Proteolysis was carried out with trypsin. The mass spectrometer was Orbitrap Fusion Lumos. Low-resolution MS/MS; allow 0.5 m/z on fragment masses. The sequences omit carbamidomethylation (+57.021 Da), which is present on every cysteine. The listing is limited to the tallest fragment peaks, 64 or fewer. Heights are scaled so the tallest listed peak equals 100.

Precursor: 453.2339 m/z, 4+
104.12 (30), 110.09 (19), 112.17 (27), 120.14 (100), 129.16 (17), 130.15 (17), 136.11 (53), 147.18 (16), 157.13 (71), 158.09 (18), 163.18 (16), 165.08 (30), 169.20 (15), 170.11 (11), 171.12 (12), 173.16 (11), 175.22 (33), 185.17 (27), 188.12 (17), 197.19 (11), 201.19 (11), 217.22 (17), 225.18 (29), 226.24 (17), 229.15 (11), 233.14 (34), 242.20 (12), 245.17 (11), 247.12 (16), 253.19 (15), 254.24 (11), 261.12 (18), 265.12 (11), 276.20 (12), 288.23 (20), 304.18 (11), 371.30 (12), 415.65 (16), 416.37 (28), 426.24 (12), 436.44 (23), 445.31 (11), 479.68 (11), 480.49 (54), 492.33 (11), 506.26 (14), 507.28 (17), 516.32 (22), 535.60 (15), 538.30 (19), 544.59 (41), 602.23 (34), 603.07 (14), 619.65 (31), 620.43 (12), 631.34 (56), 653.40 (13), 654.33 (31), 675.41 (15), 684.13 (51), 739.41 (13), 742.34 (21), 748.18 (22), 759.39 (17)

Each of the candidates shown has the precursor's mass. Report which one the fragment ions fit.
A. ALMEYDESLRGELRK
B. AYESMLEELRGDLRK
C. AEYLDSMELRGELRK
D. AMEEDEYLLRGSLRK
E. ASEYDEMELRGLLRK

A, i.e. ALMEYDESLRGELRK.

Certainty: 99%
Fragment assignments: imm(M) (104.12) | y1-H2O+ (129.16) | imm(Y) (136.11) | y1+ (147.18) | a2+ (157.13) | b2+ (185.17) | a3+ (288.23) | y3+ (416.37) | y7++ (436.44) | b4+ (445.31) | y9++ (544.59) | y5+ or y10++ (602.23) | y12++ (748.18)